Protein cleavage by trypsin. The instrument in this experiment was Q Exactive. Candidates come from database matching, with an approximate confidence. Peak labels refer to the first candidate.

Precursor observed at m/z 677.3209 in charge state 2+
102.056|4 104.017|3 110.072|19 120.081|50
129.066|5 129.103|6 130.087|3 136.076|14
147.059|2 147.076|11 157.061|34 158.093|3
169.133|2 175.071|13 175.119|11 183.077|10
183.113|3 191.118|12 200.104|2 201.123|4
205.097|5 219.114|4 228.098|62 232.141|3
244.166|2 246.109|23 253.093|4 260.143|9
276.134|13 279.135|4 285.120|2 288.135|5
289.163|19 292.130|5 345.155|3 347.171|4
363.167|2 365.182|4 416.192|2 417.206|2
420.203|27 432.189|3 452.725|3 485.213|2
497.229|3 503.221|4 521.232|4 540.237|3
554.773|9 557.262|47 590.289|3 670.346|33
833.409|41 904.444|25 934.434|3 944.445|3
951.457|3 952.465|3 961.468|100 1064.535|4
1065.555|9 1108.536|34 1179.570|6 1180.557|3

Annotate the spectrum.
110.072 imm(H); 120.081 imm(F); 129.066 int GA; 136.076 imm(Y); 147.076 a(2); 157.061 b(2)-H2O; 158.093 y(1)-NH3; 175.071 b(2); 175.119 y(1); 191.118 int AF-CO; 205.097 int FG; 219.114 int AF; 228.098 b(3)-H2O; 232.141 y(2); 246.109 b(3); 276.134 int AFG; 289.163 y(3); 292.130 int GAY; 347.171 int AFGA; 363.167 int SAFG; 417.206 y(7) 2+; 420.203 y(4); 432.189 b(5)-H2O; 452.725 y(8) 2+; 503.221 b(6)-H2O; 521.232 b(6); 540.237 y(5)-NH3; 554.773 y(10) 2+; 557.262 y(5); 590.289 y(11) 2+; 670.346 y(6); 833.409 y(7); 904.444 y(8); 934.434 b(9); 944.445 y(9)-NH3; 961.468 y(9); 1108.536 y(10); 1179.570 y(11)

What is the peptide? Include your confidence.
SSAFGAYLHMGGR
Confidence: 0.99
Other possibilities: none in contention

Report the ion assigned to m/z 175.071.
That's b(2) at m/z 175.071, in other words the first 2 residues (SS), charge 1+.

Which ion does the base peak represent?
For m/z 961.468, the assignment is y(9): the last 9 residues (GAYLHMGGR), charge 1+.

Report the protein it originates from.
Elongation factor Ts (tsf, P80700), residues 149 to 161.

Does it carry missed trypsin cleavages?
None present.